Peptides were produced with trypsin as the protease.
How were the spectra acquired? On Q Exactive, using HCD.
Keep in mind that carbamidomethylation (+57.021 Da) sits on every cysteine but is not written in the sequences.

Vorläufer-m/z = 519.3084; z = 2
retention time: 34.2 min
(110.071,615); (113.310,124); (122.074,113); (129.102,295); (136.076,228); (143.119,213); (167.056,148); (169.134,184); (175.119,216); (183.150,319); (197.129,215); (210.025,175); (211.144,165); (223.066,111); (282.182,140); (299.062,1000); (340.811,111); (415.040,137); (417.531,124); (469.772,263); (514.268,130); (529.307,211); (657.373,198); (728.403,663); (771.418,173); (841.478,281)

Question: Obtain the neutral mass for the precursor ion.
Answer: 1036.602 Da. Working: subtract the proton mass 1.00728 from the m/z, then multiply by 2.

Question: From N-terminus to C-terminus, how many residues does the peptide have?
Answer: It has 10 residues.

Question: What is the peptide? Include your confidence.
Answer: VPIAQTGPVR, firm

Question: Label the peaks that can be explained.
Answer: 169.134 (a2+) | 175.119 (y1+) | 197.129 (b2+) | 282.182 (internal PIA) | 469.772 (y9++) | 529.307 (y5+) | 657.373 (y6+) | 728.403 (y7+) | 841.478 (y8+)

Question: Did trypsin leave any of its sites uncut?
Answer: The peptide contains none.

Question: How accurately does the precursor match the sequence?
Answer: Taking 519.3087 as the calculated m/z, the error equals -0.7 ppm.